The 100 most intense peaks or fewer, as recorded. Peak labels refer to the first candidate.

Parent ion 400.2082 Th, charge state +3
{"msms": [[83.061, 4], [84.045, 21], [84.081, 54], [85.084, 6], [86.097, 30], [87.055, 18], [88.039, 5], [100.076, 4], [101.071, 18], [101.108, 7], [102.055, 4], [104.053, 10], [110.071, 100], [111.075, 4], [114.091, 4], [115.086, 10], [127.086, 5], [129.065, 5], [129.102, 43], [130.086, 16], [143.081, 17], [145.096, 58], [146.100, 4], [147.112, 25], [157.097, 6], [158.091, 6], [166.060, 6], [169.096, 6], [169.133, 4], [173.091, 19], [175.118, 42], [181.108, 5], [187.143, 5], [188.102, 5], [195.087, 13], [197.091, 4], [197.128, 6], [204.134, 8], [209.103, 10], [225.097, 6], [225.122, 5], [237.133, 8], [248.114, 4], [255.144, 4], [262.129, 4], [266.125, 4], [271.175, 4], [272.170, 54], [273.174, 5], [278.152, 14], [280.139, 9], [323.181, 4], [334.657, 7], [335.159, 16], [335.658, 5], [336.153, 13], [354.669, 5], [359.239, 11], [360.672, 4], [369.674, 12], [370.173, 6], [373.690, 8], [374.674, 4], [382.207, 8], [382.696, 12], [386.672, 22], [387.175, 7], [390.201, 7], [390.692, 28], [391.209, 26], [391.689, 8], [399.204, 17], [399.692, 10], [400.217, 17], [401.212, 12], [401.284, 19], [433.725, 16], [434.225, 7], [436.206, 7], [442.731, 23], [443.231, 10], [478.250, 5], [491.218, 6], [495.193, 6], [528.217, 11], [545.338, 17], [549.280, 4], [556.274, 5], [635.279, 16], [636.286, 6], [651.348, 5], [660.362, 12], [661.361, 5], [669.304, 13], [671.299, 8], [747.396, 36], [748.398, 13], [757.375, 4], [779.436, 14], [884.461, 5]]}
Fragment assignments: 175.118 y1+, 359.239 y3+, 545.338 y5+, 660.362 y6+, 747.396 y7+, 884.461 y8+, 442.731 y8++, 478.250 y9++, 549.280 y11++, 173.091 b2+, 158.091 y1-NH3+, 271.175 y2-NH3+, 433.725 y8-H2O++, 145.096 a2+, 280.139 internal AAH, 86.097 Imm-L/I, 88.039 Imm-D, 110.071 Imm-H, 111.075 Imm-H isotope, 146.100 a2+ isotope, 434.225 y8-H2O++ isotope, 443.231 y8++ isotope, 661.361 y6+ isotope, 748.398 y7+ isotope
Peptide candidates: {"TAAAHSDSVAIR": "99%"}
Chemical formula: C49H83N17O18
Monoisotopic mass: 1197.6102 Da
Precursor mass error: -6.2 ppm
Backbone bonds with an ion: 9 of 11
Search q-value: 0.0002
From protein: Carbamoyl phosphate synthase large chain (carB, A0A0K2GFT3)
Position in protein: 1029-1040
Species: Nitrospira moscoviensis
Precursor neutral mass: 1197.603 Da
Order not fixed by the main ion series: S8-V9, A10-I11

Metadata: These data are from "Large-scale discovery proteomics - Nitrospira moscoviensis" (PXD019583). This sample is of Nitrospira moscoviensis origin. Conditions of this sample: run type: fraction series; strain: M-1; genome: NZ_CP011801.1; material: cells; medium: NOB mineral salts medium with nitrite; setting: membrane bioreactor, steady state; extract: soluble protein fraction, high pH reversed-phase fractionated; fraction: high pH fraction 2. Protease used: trypsin. Measurements were performed with Q Exactive as the instrument.